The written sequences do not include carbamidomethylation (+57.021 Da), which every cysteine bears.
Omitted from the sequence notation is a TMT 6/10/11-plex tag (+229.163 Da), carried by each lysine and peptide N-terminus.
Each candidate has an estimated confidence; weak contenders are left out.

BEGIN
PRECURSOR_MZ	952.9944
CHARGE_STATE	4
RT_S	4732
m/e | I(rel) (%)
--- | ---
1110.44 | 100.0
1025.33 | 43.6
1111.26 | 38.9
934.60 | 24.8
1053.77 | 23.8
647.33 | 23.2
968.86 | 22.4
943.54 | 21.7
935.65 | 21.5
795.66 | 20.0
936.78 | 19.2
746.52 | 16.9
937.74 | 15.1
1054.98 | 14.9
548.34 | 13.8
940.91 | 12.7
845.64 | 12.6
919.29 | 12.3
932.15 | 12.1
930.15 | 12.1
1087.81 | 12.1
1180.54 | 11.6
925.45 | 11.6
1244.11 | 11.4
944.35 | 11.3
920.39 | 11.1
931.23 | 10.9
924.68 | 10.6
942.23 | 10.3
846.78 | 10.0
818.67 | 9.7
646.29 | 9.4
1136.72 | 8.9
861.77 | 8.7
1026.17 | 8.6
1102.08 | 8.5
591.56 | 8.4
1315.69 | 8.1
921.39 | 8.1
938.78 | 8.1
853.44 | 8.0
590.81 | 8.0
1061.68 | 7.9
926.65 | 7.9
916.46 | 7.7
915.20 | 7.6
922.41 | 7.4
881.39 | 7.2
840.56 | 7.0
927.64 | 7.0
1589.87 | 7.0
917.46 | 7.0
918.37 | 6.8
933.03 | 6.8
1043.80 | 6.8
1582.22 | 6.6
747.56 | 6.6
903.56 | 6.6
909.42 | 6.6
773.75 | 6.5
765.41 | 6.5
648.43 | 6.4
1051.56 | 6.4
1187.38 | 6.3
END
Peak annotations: {"548.34": "y4", "590.81": "b9++", "647.33": "y5", "648.43": "y5 isotope", "746.52": "y6", "747.56": "y6 isotope", "795.66": "y15++", "818.67": "b14++", "845.64": "y7", "1025.33": "b18++", "1051.56": "b8", "1061.68": "y9", "1087.81": "y21++", "1110.44": "b20++", "1180.54": "b9", "1244.11": "b23++", "1582.22": "b30++", "1589.87": "y15"}
Rank 1: NHTPTASIEPVSTASN[+0.9840]VIGLPGLSSSSEVVVM[+15.9949]EPR, leaning; NHTPTASIEPVSTASN[+0.9840]VIGLPGLSSSSEVVVMEP[+15.9949]R, doubtful
Localization is not certain.
Organism: Synechococcus elongatus
Precursor neutral mass: 3807.948 Da

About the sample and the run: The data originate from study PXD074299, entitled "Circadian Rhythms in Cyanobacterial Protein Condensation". Origin (species): Synechococcus elongatus PCC 7942 = FACHB-805. The study asks how the circadian clock controls glycogen metabolism in the cyanobacterium Synechococcus elongatus PCC 7942, focusing on rhythmic condensation of glycogen synthase GlgA. Cells collected at dawn and dusk were separated into insoluble pellet and soluble supernatant fractions, and their proteomes were compared by TMT-labelled quantitative proteomics. Sample conditions: strain: PCC 7942; time: dawn; extract: insoluble pellet fraction. The digest was prepared with trypsin. MS/MS on Orbitrap Fusion Lumos, fragmentation by CID. MS2 resolution: low (0.5 m/z tolerance).